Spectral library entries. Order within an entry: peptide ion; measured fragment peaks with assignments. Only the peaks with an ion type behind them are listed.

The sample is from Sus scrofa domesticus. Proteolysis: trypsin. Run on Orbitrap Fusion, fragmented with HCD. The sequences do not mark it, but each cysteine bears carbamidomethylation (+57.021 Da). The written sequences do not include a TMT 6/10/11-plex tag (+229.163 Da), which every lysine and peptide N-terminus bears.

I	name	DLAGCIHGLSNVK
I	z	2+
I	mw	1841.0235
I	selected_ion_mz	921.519
# m/e	rel. int.	Ion
230.17	999	cleaved tag
345.20	804	b1
746.37	565	b5
846.52	555	y6
983.58	394	y7
376.28	390	y1
859.45	337	b6
458.28	297	b2
718.38	280	a5
676.42	252	y4
996.51	228	b7
586.34	187	b4
430.28	154	a2
968.51	147	a7
913.00	142	parent-NH3²⁺
110.07	130	imm H
589.39	129	y3
529.32	115	b3
912.51	114	parent-H2O²⁺
693.38	99	y11²⁺+i
1096.66	97	y8
475.34	96	y2
831.46	87	a6
692.88	81	y11²⁺
How sure: 99%

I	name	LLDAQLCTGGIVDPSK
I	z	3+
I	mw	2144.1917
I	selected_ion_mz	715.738
# m/e	rel. int.	Ion
560.36	999	y3
770.46	583	b5
376.28	284	y1
883.54	281	b6
230.17	270	cleaved tag
571.36	240	b3
675.39	218	y4
642.40	169	b4
774.45	153	y5
463.31	144	y2
280.68	112	y3²⁺
1258.66	93	b10
133.04	81	imm C(cam)
1043.57	78	b7
343.25	76	b1
742.46	73	a5
456.34	62	b2
216.10	50	int(TGG)
1015.58	33	a7
376.13	29	int(CTGG)
542.35	29	y3-H2O
855.55	28	a6
101.07	27	imm Q
213.09	27	int(DP)
159.08	25	int(TG)
315.26	22	a1
How sure: 99%

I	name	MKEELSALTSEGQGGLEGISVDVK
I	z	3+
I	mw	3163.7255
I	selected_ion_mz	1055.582
# m/e	rel. int.	Ion
230.17	999	cleaved tag
376.28	853	y1
776.47	678	y5
475.34	642	y2
624.36	621	b7²⁺
680.90	519	b8²⁺
590.37	448	y3
731.42	434	b9²⁺
946.58	421	y7
588.84	417	b6²⁺
839.96	208	b11²⁺+i
689.44	205	y4
989.02	195	b15²⁺
722.42	193	b9-H2O²⁺
1075.62	192	y8
488.78	185	b4²⁺
839.46	159	b11²⁺
830.96	156	b11-H2O²⁺+i
867.97	141	b12²⁺
1360.79	141	b8
615.35	134	b7-H2O²⁺
765.93	133	b10-H2O²⁺
889.55	132	y6
1247.71	122	b7
976.55	111	b4
545.32	103	b5²⁺
579.83	100	b6-H2O²⁺
830.46	98	b11-H2O²⁺
186.09	92	int(GQ)
980.51	91	b15-NH3²⁺
932.00	91	b13²⁺
424.26	81	b3²⁺
How sure: 99%

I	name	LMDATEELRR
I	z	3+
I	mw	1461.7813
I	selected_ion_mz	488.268
# m/e	rel. int.	Ion
230.17	999	cleaved tag
589.32	886	b3
175.12	761	y1
343.25	337	b1
437.74	285	y7²⁺
660.36	268	b4
222.66	231	y3²⁺
474.29	171	b2
315.26	150	a1
685.36	143	y5-NH3
556.32	136	y4-NH3
427.28	120	y3-NH3
158.09	118	y1-NH3
102.05	115	imm E
743.40	108	b5-H2O
112.09	106	imm R-NH3
786.41	100	y6-NH3
314.19	83	y2-NH3
287.18	82	y4²⁺
972.47	76	y8-NH3
560.77	72	y9²⁺
761.41	71	b5
104.05	61	imm M
247.07	56	int(MD)
444.30	55	y3
157.11	55	y1-H2O
857.45	53	y7-NH3
890.45	52	b6
1103.52	51	y9-NH3
573.35	47	y4
How sure: 99%